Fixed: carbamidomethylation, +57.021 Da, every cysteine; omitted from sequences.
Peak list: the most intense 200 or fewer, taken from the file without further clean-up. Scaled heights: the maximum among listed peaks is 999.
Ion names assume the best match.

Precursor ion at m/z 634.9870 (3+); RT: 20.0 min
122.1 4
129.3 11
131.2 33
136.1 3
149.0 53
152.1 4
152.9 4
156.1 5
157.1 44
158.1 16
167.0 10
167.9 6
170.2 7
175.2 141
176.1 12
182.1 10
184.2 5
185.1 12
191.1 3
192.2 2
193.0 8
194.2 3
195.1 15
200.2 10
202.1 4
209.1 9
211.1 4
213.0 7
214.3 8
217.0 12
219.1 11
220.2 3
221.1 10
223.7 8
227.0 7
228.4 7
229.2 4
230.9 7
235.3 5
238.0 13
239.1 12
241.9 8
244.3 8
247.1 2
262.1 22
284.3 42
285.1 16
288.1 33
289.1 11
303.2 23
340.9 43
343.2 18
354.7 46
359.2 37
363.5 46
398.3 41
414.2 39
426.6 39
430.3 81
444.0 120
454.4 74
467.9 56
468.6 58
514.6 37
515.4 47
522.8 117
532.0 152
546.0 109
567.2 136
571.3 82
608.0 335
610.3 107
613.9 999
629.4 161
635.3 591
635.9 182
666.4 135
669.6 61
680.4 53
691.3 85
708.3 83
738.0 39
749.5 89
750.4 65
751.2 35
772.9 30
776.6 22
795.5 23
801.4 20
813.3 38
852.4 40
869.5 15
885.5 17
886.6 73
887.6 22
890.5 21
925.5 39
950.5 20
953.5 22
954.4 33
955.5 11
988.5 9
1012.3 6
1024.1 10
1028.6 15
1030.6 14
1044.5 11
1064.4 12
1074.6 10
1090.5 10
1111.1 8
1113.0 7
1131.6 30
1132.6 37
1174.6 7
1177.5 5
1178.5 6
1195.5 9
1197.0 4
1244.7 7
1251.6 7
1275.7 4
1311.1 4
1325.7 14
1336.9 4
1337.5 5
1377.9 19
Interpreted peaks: 175.2 is y1, 567.2 is y5, 666.4 is y6, 546.0 is b11++ or y10-H2O++, 610.3 is b12-H2O++, 691.3 is b7-NH3, 708.3 is b7, 571.3 is b6, 430.3 is y4, 680.4 is a7, 354.7 is b7++, 157.1 is y1-H2O, 284.3 is y5++, 852.4 is b9, 813.3 is y7, 359.2 is y3, 288.1 is y2, 772.9 is b15++, 953.5 is b10
Rank 1: RGATQGHSGTHM[Oxidation]VHAALR
Probability: 99%
Competing matches: none
Monoisotopic mass: 1901.9391 Da; Bonds covered: 11 of 17; Residues the ladder does not order: R1-G6, S8-G9

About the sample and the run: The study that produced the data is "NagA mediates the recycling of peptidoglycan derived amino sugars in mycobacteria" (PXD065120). The analysed material came from Mycolicibacterium smegmatis. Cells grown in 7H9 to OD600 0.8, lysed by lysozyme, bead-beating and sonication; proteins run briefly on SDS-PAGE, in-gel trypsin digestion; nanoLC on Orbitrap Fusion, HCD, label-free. The sample: material: whole cells; medium: Middlebrook 7H9; time: mid-exponential phase (OD600 0.8); genotype: nagA deletion mutant. Enzyme: trypsin. The experiment used Orbitrap Fusion as its mass spectrometer. MS2 resolution: low (0.5 m/z tolerance).